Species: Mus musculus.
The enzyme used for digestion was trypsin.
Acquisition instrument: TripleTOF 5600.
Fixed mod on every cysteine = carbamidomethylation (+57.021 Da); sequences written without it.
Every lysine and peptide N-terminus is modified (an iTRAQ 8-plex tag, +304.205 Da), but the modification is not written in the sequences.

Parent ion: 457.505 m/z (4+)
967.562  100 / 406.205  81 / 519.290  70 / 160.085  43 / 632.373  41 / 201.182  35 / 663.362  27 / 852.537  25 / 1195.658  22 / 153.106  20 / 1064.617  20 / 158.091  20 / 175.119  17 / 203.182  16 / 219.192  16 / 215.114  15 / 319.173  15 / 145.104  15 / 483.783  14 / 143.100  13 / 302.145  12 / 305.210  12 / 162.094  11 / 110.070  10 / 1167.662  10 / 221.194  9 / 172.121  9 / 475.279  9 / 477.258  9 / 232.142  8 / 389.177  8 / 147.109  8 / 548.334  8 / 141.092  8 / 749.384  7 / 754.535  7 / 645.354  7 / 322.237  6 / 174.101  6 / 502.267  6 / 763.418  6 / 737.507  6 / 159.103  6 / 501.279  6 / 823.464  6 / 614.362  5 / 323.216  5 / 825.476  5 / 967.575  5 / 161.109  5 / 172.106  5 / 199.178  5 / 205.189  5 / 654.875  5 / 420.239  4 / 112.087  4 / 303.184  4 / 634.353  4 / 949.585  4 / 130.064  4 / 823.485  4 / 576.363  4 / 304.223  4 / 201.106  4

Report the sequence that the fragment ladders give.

Converting the precursor at m/z 457.505 (4+) to neutral mass gives 1825.991 Da.

y ions, from the C-terminus, starting at water plus a proton (19.018):
y1 175.119: +156.101 = R
y2 232.142: +57.023 = G
y3 319.173: +87.031 = S
y4 406.205: +87.032 = S
y5 519.290: +113.085 = L/I
y6 632.373: +113.083 = L/I
y7 763.418: +131.045 = M
Step from the final y ion to the whole peptide (MH+): 1063.58 = an unresolved gap

b series read N-terminus first; origin at a proton (1.007):
b1 737.507: +736.500 = K(+304.21) with the terminal +304.21
b2 852.537: +115.030 = D
b3 967.562: +115.025 = D
b4 1064.617: +97.055 = P
b5 1195.658: +131.041 = M

The matched peptide is KDDPMLLSSGR, calculated mass 1826.018 Da. The mass differences alone cannot distinguish L from I.

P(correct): 90%
Identified fragments:
m/z 112.087: imm. R-NH3
m/z 158.091: y1-NH3
m/z 175.119: y1
m/z 215.114: y2-NH3
m/z 232.142: y2
m/z 302.145: y3-NH3
m/z 319.173: y3
m/z 389.177: y4-NH3
m/z 406.205: y4
m/z 475.279: b3-H2O^2+
m/z 501.279: y5-H2O
m/z 502.267: y5-NH3
m/z 519.290: y5
m/z 614.362: y6-H2O
m/z 632.373: y6
m/z 654.875: b6^2+
m/z 737.507: b1
m/z 763.418: y7
m/z 852.537: b2
m/z 967.562: b3
m/z 1064.617: b4
m/z 1167.662: a5
m/z 1195.658: b5